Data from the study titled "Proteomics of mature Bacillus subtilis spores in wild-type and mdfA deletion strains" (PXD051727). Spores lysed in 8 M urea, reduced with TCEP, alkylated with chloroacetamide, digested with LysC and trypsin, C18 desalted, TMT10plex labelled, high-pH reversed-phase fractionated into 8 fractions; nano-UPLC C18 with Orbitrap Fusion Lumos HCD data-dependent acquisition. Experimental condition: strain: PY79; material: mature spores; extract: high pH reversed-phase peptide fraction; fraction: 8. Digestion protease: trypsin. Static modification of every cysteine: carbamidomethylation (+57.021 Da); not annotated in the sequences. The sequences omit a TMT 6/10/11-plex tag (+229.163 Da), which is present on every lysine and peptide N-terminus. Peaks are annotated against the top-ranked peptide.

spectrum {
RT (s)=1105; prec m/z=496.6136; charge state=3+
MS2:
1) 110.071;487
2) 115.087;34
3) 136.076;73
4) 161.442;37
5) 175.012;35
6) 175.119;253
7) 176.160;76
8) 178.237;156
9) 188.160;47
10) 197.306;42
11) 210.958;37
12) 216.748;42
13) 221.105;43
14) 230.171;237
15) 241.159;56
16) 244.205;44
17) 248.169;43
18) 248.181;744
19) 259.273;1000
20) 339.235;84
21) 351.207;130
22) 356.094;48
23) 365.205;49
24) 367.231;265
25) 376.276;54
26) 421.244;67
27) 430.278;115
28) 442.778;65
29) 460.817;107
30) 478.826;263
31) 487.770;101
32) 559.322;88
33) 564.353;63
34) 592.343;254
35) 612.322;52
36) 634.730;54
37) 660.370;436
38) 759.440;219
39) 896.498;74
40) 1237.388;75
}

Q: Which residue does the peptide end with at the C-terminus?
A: That is arginine (R).

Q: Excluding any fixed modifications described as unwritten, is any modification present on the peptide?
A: Modifications to report: none.

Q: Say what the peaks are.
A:
110.07 → immonium H
175.12 → y1
230.17 → intact tag
339.24 → a1
365.21 → b4 2+
367.23 → b1
430.28 → y4
559.32 → y5
564.35 → a3
592.34 → b3
660.37 → y6
759.44 → y7
896.50 → y8

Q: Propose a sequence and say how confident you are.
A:
1) HPQHVTEAALR [0.99]

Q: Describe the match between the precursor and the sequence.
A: The theoretical m/z is 496.6142, which gives an error of -1.2 ppm.

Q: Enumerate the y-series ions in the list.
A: y1, y4, y5, y6, y7 and y8.

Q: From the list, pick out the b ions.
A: b1, b3 and b4.

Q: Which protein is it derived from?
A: Transaldolase (tal, P19669), residues 168 to 178.